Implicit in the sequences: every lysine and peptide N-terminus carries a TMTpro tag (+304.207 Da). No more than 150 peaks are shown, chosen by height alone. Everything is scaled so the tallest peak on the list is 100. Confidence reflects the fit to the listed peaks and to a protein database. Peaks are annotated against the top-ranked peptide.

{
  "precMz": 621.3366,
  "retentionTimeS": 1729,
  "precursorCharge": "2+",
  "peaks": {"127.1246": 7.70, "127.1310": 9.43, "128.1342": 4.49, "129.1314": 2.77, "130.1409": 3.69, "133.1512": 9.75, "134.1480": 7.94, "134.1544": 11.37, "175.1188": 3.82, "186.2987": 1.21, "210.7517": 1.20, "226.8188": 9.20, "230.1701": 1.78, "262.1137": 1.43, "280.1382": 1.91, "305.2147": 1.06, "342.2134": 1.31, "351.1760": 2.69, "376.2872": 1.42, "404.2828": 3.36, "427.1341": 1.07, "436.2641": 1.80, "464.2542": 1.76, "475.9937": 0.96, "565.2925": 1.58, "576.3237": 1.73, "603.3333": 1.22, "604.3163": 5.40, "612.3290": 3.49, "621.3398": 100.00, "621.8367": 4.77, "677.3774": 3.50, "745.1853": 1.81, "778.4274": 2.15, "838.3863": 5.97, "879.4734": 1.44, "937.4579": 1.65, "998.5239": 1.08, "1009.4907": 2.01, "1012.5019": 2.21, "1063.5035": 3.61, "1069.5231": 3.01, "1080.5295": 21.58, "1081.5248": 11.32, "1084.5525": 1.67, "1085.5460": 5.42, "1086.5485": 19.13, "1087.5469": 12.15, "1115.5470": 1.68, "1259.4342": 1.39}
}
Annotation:
175.1188  y1
565.2925  y5
838.3863  y8
404.2828  b1
677.3774  b4
778.4274  b5
879.4734  b6
376.2872  a1
612.3290  p-H2O^2
621.3398  p^2
305.2147  tag ion
127.1246  reporter
127.1310  reporter
128.1342  reporter
129.1314  reporter
130.1409  reporter
133.1512  reporter
134.1480  reporter
134.1544  reporter
621.8367  p^2 13C
Top hit: VGSETTSTR
Confidence: 0.99
Modified residues: only the fixed ones
Molecular formula: C44[13C]7H89N13[15N]2O20
Error: +0.2 ppm
Matched intensity: 60%
Bond coverage: 5 of 8
Neutral mass: 1240.659 Da
Order taken from the database: G2-E4, S7-T8

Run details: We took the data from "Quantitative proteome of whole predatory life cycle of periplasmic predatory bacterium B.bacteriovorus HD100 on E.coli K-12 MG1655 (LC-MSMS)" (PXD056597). Organism of origin: Bdellovibrio bacteriovorus HD100. The protease used was trypsin. Recorded on Orbitrap Fusion Lumos.